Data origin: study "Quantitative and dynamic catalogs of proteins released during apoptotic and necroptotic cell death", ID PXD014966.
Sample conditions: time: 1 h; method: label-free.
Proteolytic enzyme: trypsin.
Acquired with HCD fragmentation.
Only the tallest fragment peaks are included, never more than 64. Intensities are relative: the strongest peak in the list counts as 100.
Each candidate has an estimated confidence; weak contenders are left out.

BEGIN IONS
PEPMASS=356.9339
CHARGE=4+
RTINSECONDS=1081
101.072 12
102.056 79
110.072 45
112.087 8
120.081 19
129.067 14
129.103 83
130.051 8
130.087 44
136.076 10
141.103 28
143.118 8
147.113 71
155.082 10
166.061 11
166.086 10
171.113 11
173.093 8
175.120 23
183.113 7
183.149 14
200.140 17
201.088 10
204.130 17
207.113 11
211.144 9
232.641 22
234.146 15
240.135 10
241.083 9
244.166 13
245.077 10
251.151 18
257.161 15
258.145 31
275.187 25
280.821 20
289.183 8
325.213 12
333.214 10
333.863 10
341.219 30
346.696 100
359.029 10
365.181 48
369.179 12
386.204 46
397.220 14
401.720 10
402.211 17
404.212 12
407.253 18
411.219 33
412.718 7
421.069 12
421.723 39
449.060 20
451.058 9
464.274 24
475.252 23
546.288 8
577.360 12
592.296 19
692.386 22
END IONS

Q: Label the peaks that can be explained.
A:
147.11: y1 +K
404.21: y3 +EQ
475.25: y4 +A
407.25: b3 +RLH
204.13: b3++
464.27: b4 +G
232.64: b4++
577.36: b5 +L
289.18: b5++
692.39: b6 +D
346.70: b6++
411.22: b7++ +E
129.10: y1-H2O
130.09: y1-NH3
257.16: y2-H2O
258.15: y2-NH3
386.20: y3-H2O
402.21: b7-H2O++
143.12: internal GL-CO
171.11: internal GL
173.09: internal EA-CO
201.09: internal EA
245.08: internal DE
251.15: internal LH
101.07: immonium Q
102.06: immonium E
110.07: immonium H
112.09: immonium R-NH3

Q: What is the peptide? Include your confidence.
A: RLHGLDEEAEQK
Certainty: high, 99%
Competing matches: nothing close

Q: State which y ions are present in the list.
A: y1, y3 and y4.

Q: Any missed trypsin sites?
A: missed=1; after R1.

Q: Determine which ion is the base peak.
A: It is b6++ at m/z 346.696: the first 6 residues (RLHGLD), charge 2+.

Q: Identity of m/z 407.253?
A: The ion at m/z 407.253 is b3, corresponding to the first 3 residues (RLH), charge 1+.